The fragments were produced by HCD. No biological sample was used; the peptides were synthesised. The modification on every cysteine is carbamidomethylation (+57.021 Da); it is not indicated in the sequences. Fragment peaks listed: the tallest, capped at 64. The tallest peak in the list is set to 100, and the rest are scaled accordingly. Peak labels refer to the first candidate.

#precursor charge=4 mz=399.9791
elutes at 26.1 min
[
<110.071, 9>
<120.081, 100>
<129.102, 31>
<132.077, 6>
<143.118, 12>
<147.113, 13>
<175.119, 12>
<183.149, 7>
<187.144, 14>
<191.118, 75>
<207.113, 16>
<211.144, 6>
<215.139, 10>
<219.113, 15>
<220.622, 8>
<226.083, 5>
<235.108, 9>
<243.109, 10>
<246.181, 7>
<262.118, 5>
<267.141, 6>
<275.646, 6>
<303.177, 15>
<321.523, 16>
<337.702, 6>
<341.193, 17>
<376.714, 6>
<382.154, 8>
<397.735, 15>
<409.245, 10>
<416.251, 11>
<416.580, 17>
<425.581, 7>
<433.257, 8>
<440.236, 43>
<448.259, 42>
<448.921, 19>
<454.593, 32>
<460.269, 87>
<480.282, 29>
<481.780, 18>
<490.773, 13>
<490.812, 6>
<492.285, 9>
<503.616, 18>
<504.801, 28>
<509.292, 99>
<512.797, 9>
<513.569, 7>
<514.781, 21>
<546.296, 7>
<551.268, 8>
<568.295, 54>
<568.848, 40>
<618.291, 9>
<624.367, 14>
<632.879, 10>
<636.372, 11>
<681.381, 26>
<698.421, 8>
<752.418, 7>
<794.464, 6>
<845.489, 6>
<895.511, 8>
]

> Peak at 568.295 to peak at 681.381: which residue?
Delta = 113.086; match: leucine or isoleucine (L/I) (residue mass 113.084).

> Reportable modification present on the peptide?
No, none.

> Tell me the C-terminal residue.
Residue: arginine (R).

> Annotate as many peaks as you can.
H immonium at 110.071; F immonium at 120.081; y(1) at 175.119; int(IT-CO) at 187.144; a(2) at 191.118; int(IT) at 215.139; b(2) at 219.113; y(3)^2 at 220.622; int(NQ) at 243.109; int(FN) at 262.118; y(2) at 303.177; y(5)^2 at 341.193; y(6)^2 at 397.735; y(3) at 440.236; y(7)^2 at 448.259; y(11)^3 at 460.269; y(8)^2 at 504.801; y(12)^3 at 509.292; y(4)-NH3 at 551.268; y(4) at 568.295; y(9)^2 at 568.848; y(10)-NH3^2 at 624.367; y(10)^2 at 632.879; y(5) at 681.381; y(6) at 794.464; y(7) at 895.511

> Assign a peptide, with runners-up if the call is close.
AFNQKITLIQHQR
Reliability: 0.99

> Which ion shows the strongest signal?
m/z 120.081 is F immonium: the immonium ion of phenylalanine.

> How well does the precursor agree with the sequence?
Error -1.4 ppm vs. calculated m/z 399.9797.